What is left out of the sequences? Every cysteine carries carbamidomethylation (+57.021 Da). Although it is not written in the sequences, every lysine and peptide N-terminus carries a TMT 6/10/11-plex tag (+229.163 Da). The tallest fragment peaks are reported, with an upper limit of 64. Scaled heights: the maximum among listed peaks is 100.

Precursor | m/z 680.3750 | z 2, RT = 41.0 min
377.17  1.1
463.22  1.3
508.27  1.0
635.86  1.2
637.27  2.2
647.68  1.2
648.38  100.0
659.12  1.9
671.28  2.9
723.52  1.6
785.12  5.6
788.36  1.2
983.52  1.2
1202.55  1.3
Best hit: FMEM(+15.99)LSK
Estimated probability: 90%
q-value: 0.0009; Source protein: AP-1 complex subunit beta-1 (Ap1b1, O35643); Position in protein: 266-272; Taxon: Mus musculus
Annotation:
377.17  1.1 b1
463.22  1.3 y2
508.27  1.0 b2
635.86  1.2 ?
637.27  2.2 b3
647.68  1.2 ?
648.38  100.0 ?
659.12  1.9 ?
671.28  2.9 precursor-H2O++
723.52  1.6 ?
785.12  5.6 ?
788.36  1.2 ?
983.52  1.2 ?
1202.55  1.3 ?

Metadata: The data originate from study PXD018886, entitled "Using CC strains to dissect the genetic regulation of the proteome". The sample comes from Mus musculus. The sample: material: liver; strain: Collaborative Cross inbred strains (mixed); mixed: 10 Collaborative Cross mice of both sexes plus pooled reference channel. The sample was digested using trypsin. Instrument = Orbitrap Fusion Lumos; fragmentation = CID. Low-resolution MS/MS; allow 0.5 m/z on fragment masses.